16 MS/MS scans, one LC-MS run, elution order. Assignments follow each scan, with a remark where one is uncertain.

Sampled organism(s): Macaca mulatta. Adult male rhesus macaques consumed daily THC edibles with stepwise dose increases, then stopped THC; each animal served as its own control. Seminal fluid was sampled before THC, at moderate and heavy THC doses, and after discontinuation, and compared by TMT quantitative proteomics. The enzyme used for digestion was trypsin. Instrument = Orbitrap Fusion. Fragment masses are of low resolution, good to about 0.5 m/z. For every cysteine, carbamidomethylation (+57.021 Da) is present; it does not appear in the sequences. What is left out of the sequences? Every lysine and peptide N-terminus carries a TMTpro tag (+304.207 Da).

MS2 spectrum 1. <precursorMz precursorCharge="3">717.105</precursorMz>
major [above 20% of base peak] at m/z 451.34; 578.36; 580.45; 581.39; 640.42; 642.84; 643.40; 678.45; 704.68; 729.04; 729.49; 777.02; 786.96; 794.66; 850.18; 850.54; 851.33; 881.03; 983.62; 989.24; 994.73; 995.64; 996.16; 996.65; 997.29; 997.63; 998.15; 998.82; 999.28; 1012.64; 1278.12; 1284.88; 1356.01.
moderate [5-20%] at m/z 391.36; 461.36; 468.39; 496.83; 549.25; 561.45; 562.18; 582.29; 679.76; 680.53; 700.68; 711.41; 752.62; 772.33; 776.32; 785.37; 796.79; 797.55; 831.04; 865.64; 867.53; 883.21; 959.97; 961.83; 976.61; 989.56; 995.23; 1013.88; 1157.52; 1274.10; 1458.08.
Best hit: LAKAYEATLEK (confidence 0.99)
Formula: C80[13C]21H168N16[15N]6O27
Observed mass: 2148.293 Da
Peaks accounted for:
451.34 y1
461.36 a2 or b3^2
578.36 b5^2 or y10^3
580.45 y2
642.84 b6^2
678.45 b7^2
711.41 prec-18^3
729.04 b8^2
794.66 y4
831.04 y9^2
850.18 b10^2
865.64 y5
994.73 y6
1284.88 b6
1356.01 b7

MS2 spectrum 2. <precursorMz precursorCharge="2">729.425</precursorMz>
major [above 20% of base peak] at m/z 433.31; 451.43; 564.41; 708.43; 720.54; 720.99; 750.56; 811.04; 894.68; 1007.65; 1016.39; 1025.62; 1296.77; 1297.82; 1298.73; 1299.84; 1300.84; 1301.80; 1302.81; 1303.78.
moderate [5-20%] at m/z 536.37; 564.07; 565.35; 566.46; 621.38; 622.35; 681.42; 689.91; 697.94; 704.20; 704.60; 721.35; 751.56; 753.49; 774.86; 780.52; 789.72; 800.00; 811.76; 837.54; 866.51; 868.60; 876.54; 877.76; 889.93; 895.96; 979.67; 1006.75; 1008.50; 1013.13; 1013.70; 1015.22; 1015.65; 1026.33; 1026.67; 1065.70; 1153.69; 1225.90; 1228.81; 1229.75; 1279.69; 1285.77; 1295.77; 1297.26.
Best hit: QMGSWLK (confidence 0.98)
Formula: C54[13C]14H110N12[15N]4O16S
Observed mass: 1456.835 Da
Peaks accounted for:
433.31 b1
451.43 y1
536.37 a2
564.41 b2 or y2
621.38 b3
622.35 b3 M+1
708.43 b4
720.54 prec-18^2
750.56 y3
751.56 y3 M+1
837.54 y4
866.51 a5
894.68 y5
1007.65 b6
1008.50 b6 M+1
1025.62 y6

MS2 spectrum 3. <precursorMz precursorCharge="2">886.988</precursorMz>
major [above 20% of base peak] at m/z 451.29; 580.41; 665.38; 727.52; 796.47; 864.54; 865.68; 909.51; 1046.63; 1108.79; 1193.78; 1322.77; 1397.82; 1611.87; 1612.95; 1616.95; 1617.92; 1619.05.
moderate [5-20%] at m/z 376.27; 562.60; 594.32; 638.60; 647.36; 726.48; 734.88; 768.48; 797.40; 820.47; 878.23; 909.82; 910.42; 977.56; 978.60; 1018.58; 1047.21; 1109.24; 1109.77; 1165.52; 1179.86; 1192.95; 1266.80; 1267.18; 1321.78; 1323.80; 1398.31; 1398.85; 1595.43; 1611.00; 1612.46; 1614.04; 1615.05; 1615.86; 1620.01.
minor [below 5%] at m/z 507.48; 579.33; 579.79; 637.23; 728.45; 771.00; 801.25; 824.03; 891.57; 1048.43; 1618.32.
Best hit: AMSAMIHFEK (confidence 0.99)
Formula: C67[13C]14H131N15[15N]4O20S2
Observed mass: 1771.961 Da
Peaks accounted for:
376.27 b1
451.29 y1
507.48 b2
580.41 y2
594.32 b3
647.36 b4-18
665.38 b4
727.52 y3
728.45 y3 M+1
768.48 a5
796.47 b5
797.40 b5 M+1
864.54 y4
865.68 y4 M+1
878.23 prec-18^2
891.57 b6-18
909.51 b6
977.56 y5
1018.58 a7
1046.63 b7
1108.79 y6
1179.86 y7
1193.78 b8
1266.80 y8
1322.77 b9
1323.80 b9 M+1
1397.82 y9

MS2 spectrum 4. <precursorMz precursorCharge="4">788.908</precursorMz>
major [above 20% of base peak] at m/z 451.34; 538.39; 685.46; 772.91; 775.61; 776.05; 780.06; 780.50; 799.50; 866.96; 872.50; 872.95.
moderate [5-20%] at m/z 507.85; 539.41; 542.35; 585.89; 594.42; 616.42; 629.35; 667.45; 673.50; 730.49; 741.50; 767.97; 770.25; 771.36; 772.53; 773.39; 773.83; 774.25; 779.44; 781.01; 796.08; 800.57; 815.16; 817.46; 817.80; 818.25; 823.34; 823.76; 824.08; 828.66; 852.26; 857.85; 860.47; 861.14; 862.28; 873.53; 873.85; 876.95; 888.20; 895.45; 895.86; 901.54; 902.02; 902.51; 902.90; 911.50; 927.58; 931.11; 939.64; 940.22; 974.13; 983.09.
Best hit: FAAFGESSSSGTEMNNKNFSK (confidence 0.99)
Formula: C119[13C]21H217N29[15N]6O44S
Protein match: Tubulin polymerization promoting protein family member 2 (TPPP2, F7GL65)
Observed mass: 3151.603 Da
Peaks accounted for:
451.34 y1
538.39 y2
539.41 y2 M+1
594.42 b3
685.46 y3
741.50 b4
780.50 b5-18
799.50 y4
800.57 y4 M+1
927.58 b6
939.64 y11^2
983.09 y12^2

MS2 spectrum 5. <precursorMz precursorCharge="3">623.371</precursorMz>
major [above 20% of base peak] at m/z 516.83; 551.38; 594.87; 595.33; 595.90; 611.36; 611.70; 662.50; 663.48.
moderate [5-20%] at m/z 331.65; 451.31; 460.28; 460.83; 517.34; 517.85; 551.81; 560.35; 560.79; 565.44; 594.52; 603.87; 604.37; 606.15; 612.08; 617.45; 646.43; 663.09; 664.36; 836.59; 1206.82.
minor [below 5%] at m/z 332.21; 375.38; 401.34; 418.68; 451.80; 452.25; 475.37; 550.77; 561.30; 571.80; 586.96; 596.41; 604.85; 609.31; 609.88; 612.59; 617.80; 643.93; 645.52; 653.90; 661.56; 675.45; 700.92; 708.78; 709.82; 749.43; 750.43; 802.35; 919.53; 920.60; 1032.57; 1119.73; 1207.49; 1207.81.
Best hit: SLVESVLSSPNK (confidence 0.99)
Formula: C70[13C]14H144N16[15N]4O26
Observed mass: 1867.091 Da
Peaks accounted for:
331.65 y3^2
451.31 y1
460.28 b6^2
475.37 y6^2
516.83 b7^2
551.38 b8-18^2
565.44 y2
594.87 b9-18^2
603.87 b9^2
604.37 b3
662.50 y3
749.43 y4
836.59 y5
919.53 b6
920.60 b6 M+1
1032.57 b7
1119.73 b8
1206.82 b9

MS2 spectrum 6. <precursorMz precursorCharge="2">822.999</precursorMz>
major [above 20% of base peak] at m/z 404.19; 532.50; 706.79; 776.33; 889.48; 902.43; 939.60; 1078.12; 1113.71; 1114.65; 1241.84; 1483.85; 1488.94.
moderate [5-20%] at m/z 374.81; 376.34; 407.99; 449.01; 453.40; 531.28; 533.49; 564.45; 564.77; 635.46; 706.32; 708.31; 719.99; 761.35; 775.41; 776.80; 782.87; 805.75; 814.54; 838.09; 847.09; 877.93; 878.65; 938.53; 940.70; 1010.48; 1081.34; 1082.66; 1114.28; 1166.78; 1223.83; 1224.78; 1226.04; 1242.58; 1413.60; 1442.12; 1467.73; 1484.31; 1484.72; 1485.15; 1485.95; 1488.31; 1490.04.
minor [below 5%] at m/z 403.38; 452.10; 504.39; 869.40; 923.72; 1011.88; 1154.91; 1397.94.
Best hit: VQPFYAALK (confidence 0.99)
Formula: C67[13C]14H127N13[15N]4O18
Observed mass: 1643.983 Da
Peaks accounted for:
376.34 a1
404.19 b1
504.39 a2
532.50 b2
533.49 b2 M+1
564.45 y2
635.46 y3
706.32 y4
776.33 b4
869.40 y5
939.60 b5
940.70 b5 M+1
1010.48 b6
1113.71 y7
1166.78 a8
1224.78 y8-17
1241.84 y8

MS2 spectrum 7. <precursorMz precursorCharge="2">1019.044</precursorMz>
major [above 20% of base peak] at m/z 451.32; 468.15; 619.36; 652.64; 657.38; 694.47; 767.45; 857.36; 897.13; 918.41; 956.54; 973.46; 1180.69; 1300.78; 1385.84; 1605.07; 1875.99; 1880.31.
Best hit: YLLYYYSDSNK (confidence 0.99)
Formula: C84[13C]14H143N15[15N]4O27
Observed mass: 2036.073 Da
Peaks accounted for:
451.32 y1
468.15 b1
652.64 y3
694.47 b3
767.45 y4
857.36 b4
1180.69 y7
1385.84 b8

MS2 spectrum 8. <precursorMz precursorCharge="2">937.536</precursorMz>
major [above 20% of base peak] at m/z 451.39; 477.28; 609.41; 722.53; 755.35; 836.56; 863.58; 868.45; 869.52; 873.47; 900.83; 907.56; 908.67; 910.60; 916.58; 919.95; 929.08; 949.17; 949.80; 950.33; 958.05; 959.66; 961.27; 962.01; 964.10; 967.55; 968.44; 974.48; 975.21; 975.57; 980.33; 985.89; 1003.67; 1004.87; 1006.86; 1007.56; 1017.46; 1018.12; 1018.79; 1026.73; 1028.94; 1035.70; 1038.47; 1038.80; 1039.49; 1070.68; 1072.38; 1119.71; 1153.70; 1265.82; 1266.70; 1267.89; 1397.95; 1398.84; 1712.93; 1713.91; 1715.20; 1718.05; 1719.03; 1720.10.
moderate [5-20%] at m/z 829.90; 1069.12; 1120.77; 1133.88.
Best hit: GDMFLVANLGTK (confidence 0.99)
Formula: C72[13C]14H142N16[15N]4O23S
Observed mass: 1873.057 Da
Peaks accounted for:
451.39 y1
477.28 b2
609.41 y3
722.53 y4
755.35 b4
836.56 y5
868.45 b5
869.52 b5 M+1
907.56 y6
908.67 y6 M+1
967.55 b6
1038.47 b7
1119.71 y8
1120.77 y8 M+1
1265.82 b9
1397.95 y10
1398.84 y10 M+1

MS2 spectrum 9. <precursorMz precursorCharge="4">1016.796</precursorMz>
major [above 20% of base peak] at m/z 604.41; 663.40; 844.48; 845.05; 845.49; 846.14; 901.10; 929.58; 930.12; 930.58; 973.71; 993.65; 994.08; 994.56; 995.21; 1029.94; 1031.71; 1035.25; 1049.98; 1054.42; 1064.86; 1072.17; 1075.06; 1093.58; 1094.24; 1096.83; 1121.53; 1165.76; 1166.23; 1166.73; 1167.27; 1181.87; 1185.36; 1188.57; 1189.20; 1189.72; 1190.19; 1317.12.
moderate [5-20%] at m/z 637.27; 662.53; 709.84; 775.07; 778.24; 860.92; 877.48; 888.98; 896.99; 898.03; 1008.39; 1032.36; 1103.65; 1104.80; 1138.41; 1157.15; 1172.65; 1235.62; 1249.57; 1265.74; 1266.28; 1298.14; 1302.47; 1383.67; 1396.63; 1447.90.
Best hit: DIAQQLQATCTSLGSSIQGLPTNVKDQVQQAR (confidence 0.90)
Formula: C159[13C]14H293N47[15N]4O58S
Observed mass: 4063.155 Da
Peaks accounted for:
604.41 b3
844.48 y7
901.10 y13^2
929.58 y14^2
973.71 b6
993.65 y15^2
1049.98 y16^2
1093.58 y17^2
1165.76 y19^2
1172.65 b8
1189.20 b20^2
1265.74 y21^2
1396.63 y23^2

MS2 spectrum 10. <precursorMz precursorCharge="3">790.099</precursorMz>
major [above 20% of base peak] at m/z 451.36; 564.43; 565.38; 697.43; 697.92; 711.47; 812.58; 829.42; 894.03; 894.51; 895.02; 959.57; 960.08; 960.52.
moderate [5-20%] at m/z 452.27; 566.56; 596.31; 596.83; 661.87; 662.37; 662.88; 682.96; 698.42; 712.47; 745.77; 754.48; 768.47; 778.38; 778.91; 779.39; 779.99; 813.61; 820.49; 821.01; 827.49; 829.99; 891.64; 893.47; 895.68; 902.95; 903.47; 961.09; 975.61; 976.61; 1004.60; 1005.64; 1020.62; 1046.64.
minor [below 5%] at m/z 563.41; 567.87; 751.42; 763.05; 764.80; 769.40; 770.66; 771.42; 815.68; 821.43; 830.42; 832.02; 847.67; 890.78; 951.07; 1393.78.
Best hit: VNEMIIGGGM[Oxidation]AYTFLK (confidence 0.75) or VNEM[Oxidation]IIGGGMAYTFLK (confidence 0.20)
The doubt is over which residue is modified.
Observed mass: 2367.275 Da
Peaks accounted for, assuming the first:
451.36 y1
452.27 y1 M+1
564.43 y2
565.38 y2 M+1
661.87 b10^2
682.96 y10^2
697.43 b11^2
711.47 y3
712.47 y3 M+1
778.38 b4
779.39 b12^2
812.58 y4
813.61 y4 M+1
820.49 b13-18^2
829.42 b13^2
891.64 b5
894.03 b14-18^2
902.95 b14^2
959.57 b15^2
975.61 y5
1004.60 b6
1005.64 b6 M+1
1046.64 y6
1393.78 b11

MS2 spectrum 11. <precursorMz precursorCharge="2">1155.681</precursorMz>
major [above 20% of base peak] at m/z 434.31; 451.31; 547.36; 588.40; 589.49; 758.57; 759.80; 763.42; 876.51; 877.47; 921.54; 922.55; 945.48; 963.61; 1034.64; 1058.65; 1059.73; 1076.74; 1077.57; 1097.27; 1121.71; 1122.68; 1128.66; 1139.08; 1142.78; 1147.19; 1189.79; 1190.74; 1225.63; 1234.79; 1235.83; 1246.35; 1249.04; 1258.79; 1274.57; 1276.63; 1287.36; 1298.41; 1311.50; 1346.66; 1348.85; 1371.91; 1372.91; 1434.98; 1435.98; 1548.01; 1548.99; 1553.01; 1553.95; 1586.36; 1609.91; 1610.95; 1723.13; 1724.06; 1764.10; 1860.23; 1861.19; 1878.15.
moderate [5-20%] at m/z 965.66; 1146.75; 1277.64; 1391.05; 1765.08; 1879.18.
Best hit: ELSELSLLSLYGIHK (confidence 0.99)
Formula: C94[13C]14H178N20[15N]4O30
Observed mass: 2309.347 Da
Peaks accounted for:
434.31 b1
451.31 y1
547.36 b2
588.40 y2
589.49 y2 M+1
758.57 y4
763.42 b4
876.51 b5
877.47 b5 M+1
921.54 y5
922.55 y5 M+1
945.48 b6-18
963.61 b6
1034.64 y6
1058.65 b7-18
1076.74 b7
1077.57 b7 M+1
1121.71 y7
1122.68 y7 M+1
1146.75 prec-18^2
1189.79 b8
1190.74 b8 M+1
1234.79 y8
1235.83 y8 M+1
1258.79 b9-18
1276.63 b9
1277.64 b9 M+1
1434.98 y10
1435.98 y10 M+1
1548.01 y11
1548.99 y11 M+1
1553.01 b11
1553.95 b11 M+1
1609.91 b12
1723.13 b13
1724.06 b13 M+1
1764.10 y13
1765.08 y13 M+1
1860.23 b14

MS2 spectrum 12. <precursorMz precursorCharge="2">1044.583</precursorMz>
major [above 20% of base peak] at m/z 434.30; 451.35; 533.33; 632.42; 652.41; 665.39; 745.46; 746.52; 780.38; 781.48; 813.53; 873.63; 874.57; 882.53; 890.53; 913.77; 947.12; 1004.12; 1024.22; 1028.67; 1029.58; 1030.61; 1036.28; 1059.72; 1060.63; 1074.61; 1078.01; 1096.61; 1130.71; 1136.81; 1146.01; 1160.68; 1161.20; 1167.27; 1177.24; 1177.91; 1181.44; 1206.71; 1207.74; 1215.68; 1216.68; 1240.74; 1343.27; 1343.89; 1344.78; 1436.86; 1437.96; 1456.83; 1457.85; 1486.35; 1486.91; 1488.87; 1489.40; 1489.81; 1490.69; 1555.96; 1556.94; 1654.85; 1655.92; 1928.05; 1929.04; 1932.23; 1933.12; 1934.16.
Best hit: EVVLQWFTENSK (confidence 0.99)
Formula: C84[13C]14H152N18[15N]4O27
Protein match: Aminopeptidase (ANPEP, F6VKN1)
Observed mass: 2087.151 Da
Peaks accounted for:
434.30 b1
451.35 y1
533.33 b2
632.42 b3
652.41 y3
745.46 b4
746.52 b4 M+1
781.48 y4
873.63 b5
874.57 b5 M+1
882.53 y5
1029.58 y6
1030.61 y6 M+1
1059.72 b6
1206.71 b7
1215.68 y7
1216.68 y7 M+1
1343.89 y8
1344.78 y8 M+1
1436.86 b9
1456.83 y9
1457.85 y9 M+1
1555.96 y10
1556.94 y10 M+1
1654.85 y11
1655.92 y11 M+1

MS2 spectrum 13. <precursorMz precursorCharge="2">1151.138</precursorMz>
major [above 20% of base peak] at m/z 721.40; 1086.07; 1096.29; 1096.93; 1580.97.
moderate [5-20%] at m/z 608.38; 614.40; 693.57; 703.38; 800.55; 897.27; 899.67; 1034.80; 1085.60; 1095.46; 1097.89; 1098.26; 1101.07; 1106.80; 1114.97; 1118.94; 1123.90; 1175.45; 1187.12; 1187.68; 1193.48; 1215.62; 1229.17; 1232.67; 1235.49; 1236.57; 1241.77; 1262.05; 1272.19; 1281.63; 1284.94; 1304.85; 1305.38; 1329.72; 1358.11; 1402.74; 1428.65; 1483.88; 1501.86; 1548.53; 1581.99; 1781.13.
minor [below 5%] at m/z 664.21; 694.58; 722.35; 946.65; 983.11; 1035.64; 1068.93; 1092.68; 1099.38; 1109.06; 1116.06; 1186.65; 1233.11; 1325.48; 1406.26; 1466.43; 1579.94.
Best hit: SESLPPVTTWVWYK (confidence 0.99)
Formula: C98[13C]14H167N19[15N]4O28
Observed mass: 2300.261 Da
Peaks accounted for:
608.38 b3
614.40 y2
693.57 a4
703.38 b4-18
721.40 b4
722.35 b4 M+1
800.55 y3 or b5-18
899.67 y4
1085.60 y5
1186.65 y6
1402.74 b10
1501.86 b11
1580.97 y10
1581.99 y10 M+1
1781.13 y12

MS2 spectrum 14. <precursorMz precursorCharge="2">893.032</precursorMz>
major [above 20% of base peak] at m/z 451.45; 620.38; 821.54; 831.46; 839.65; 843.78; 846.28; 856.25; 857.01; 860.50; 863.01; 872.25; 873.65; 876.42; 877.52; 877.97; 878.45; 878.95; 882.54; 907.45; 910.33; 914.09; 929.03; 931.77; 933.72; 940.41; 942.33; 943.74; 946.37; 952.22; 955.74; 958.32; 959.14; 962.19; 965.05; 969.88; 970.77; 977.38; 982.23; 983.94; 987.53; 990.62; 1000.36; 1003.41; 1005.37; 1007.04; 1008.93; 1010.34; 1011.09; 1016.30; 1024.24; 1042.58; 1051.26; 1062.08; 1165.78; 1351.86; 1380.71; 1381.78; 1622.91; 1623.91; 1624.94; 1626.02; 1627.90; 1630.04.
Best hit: EWPLLVVVPSSVR (confidence 0.65)
Observed mass: 1784.049 Da
Peaks accounted for:
620.38 b2
943.74 b5
955.74 y9
1042.58 b6
1165.78 y11
1351.86 y12

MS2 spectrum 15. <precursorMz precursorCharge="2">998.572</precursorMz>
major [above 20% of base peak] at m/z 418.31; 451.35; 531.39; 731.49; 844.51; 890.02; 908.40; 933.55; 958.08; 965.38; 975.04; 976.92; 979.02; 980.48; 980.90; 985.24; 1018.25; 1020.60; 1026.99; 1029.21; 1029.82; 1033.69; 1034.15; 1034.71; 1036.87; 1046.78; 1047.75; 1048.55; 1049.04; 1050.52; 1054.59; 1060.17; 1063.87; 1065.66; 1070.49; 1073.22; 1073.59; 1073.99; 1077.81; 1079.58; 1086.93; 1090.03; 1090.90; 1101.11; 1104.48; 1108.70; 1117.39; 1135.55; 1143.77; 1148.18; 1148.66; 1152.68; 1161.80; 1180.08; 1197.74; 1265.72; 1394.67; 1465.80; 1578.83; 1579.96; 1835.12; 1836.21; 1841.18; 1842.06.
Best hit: LIAELGSTSITNLGFR (confidence 0.90)
Formula: C83[13C]7H151N21[15N]2O27
Observed mass: 1995.129 Da
Peaks accounted for:
418.31 b1
531.39 b2
731.49 b4
844.51 b5
1152.68 y11
1265.72 y12
1394.67 y13
1465.80 y14
1578.83 y15
1579.96 y15 M+1

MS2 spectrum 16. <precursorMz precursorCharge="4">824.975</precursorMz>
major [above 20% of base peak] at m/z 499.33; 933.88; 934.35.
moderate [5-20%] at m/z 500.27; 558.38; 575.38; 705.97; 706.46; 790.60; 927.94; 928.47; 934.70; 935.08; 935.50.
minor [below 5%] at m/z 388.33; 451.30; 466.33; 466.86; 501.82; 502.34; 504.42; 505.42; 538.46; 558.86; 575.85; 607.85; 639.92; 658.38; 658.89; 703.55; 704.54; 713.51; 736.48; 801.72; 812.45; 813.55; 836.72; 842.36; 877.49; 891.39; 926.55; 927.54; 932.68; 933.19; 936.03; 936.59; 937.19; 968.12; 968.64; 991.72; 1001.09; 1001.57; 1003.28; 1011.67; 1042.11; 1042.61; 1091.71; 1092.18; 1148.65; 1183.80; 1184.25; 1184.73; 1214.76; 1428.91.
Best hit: TVVVSPDIVTIDLNTFEFAKPVQR (confidence 0.99)
Formula: C139[13C]14H248N32[15N]4O43
Observed mass: 3295.871 Da
Peaks accounted for:
499.33 y4
500.27 y4 M+1
703.55 b4
704.54 b4 M+1
705.97 b11-18^2
790.60 b5
933.88 b20^3
991.72 y14^2
1042.11 y15^2
1091.71 y16^2
1214.76 b9
1428.91 b11